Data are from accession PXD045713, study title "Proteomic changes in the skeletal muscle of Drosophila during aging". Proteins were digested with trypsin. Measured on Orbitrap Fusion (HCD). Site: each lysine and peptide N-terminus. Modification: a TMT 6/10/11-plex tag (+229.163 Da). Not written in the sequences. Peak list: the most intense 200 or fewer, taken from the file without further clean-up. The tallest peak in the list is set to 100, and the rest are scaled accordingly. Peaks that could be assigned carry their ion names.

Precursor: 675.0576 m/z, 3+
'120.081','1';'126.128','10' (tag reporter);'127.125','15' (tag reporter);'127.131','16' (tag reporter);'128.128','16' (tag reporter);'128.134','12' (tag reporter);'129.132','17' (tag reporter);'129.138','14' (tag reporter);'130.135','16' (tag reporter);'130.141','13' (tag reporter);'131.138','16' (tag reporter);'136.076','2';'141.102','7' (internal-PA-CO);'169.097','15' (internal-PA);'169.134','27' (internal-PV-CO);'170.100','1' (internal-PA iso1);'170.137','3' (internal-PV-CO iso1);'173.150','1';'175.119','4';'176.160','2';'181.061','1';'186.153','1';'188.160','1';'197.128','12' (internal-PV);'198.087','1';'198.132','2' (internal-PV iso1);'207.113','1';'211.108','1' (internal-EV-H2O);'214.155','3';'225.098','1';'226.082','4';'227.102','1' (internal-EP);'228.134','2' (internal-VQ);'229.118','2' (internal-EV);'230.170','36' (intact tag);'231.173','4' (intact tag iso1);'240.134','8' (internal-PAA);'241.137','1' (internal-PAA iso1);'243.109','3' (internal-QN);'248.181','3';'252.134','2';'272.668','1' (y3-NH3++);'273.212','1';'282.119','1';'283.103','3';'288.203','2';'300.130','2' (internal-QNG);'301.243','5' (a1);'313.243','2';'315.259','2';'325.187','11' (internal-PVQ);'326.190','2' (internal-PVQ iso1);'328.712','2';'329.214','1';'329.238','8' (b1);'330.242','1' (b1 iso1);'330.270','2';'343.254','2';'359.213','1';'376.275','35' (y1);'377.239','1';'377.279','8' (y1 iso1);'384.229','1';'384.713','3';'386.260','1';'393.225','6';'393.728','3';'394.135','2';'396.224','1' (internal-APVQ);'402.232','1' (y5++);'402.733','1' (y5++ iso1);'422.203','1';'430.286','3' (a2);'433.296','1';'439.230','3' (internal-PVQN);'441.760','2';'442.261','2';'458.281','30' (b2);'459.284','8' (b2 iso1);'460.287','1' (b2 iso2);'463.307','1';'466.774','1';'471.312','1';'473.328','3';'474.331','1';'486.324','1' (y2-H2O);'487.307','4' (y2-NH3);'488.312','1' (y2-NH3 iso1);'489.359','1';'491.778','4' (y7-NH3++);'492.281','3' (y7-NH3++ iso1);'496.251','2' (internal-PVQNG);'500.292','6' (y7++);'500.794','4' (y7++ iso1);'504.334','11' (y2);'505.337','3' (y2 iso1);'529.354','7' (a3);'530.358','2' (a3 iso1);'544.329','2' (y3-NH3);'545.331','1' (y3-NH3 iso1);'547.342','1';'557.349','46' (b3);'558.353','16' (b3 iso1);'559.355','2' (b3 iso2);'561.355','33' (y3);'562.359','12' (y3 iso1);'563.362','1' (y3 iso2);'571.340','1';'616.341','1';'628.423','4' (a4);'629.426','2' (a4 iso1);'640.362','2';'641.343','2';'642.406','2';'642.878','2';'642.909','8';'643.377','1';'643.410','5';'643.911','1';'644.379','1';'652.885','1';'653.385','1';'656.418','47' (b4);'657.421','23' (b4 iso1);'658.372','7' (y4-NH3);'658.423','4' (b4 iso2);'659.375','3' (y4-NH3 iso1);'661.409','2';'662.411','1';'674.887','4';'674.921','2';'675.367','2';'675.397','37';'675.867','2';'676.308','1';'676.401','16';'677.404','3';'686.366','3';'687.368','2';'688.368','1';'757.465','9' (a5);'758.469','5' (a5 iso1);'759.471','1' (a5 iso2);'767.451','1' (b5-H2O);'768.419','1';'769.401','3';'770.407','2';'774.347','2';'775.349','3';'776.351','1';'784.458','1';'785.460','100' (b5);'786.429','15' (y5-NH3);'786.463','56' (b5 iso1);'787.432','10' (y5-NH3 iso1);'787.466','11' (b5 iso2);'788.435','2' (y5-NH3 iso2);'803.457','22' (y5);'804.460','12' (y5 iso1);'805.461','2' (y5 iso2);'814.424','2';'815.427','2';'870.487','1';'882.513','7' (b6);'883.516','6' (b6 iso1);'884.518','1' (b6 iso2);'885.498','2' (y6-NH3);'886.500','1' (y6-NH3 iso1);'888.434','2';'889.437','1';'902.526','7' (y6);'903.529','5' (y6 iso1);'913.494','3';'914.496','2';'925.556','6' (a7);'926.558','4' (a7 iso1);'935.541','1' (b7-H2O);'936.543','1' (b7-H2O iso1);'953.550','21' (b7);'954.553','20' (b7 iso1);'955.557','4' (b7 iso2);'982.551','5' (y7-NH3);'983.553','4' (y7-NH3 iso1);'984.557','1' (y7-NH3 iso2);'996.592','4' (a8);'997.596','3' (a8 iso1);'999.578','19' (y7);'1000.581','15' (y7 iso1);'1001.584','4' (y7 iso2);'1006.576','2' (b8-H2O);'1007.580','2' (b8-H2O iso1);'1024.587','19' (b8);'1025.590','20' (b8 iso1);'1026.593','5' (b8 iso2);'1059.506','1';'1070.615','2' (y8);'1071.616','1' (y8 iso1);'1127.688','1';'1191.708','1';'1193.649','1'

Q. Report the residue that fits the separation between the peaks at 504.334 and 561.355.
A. Delta = 57.021; match: glycine (G) (residue mass 57.021).

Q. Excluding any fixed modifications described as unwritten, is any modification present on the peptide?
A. No, none to report.

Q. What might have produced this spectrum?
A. VEVVEPAAPVQNGQK 99%

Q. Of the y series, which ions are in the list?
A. y1, y2, y3, y5, y6, y7 and y8.

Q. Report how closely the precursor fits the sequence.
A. The m/z should be 675.0578 in theory, so the error is -0.3 ppm.

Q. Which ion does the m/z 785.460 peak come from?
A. m/z: 785.460 | Ion: b5 | Description: the first 5 residues (VEVVE), charge 1+

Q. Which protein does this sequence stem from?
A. GH10642p (hebe, Q7K568), residues 319 to 333.